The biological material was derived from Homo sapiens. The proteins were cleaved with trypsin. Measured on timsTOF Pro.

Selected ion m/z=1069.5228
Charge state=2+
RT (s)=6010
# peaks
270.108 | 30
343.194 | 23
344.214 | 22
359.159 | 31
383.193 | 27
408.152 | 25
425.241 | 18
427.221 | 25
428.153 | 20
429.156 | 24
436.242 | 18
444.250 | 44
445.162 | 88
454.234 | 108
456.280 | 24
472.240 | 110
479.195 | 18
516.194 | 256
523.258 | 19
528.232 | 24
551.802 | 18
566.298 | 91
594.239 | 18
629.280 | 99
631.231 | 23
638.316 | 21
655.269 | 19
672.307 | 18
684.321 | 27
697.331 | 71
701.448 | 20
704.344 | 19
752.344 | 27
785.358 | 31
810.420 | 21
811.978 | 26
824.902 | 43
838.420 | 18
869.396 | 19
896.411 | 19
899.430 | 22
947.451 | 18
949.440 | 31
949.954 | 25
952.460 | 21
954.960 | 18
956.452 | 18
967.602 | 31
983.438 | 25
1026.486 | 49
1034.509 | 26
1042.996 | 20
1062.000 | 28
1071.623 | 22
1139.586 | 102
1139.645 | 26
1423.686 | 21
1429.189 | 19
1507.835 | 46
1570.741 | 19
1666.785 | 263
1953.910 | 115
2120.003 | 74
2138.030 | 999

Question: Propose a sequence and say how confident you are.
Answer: AIGTEPDTDVLSEIMNSFAK
How sure: 99%

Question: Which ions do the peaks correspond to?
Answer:
mz,ion
343.194,b4
454.234,b5-18
472.240,b5
528.232,internal-PDTDV
566.298,y5
684.321,b7
697.331,y6
785.358,b8
810.420,y7
824.902,y15-18^2+
1026.486,y9
1139.586,y10
1423.686,b14-18
1666.785,y15
1953.910,y18
2138.030,parent

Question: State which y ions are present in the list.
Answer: y5, y6, y7, y9, y10, y15 and y18.